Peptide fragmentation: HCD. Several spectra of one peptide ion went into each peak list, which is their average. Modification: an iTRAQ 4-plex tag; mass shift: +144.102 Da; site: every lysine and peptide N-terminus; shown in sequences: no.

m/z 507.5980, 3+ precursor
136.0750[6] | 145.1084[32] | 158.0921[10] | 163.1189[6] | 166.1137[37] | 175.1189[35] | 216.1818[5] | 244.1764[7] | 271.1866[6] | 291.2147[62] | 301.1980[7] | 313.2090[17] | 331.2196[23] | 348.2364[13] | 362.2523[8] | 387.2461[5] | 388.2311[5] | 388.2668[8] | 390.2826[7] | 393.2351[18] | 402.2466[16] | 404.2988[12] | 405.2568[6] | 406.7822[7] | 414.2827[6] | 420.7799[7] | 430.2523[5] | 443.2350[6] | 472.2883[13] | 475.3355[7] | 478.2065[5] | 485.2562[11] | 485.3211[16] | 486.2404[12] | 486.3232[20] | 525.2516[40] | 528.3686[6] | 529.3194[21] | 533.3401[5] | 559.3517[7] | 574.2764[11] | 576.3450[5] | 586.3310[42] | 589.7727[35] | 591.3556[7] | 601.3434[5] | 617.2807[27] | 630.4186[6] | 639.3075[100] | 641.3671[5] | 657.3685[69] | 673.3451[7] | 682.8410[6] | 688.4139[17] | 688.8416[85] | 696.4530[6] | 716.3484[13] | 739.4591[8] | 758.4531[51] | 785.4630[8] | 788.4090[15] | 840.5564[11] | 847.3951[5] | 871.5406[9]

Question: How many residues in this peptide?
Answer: Its length is 13 residues.

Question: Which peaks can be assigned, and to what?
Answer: 145.1084 -> tag ion | 158.0921 -> y1-NH3 | 166.1137 -> y2++ | 175.1189 -> y1 | 216.1818 -> a1 | 244.1764 -> b1 | 313.2090 -> y2-H2O | 331.2196 -> y2 | 472.2883 -> b3 | 485.2562 -> y4-H2O | 486.2404 -> y4-NH3 | 525.2516 -> y10++ | 586.3310 -> b5 | 589.7727 -> y11++ | 617.2807 -> y5-NH3 | 639.3075 -> y12++ | 657.3685 -> b6 | 716.3484 -> y6-NH3 | 788.4090 -> b7 | 847.3951 -> y7-NH3

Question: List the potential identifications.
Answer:
1) VVEGGAMVMGDRR, probability 99%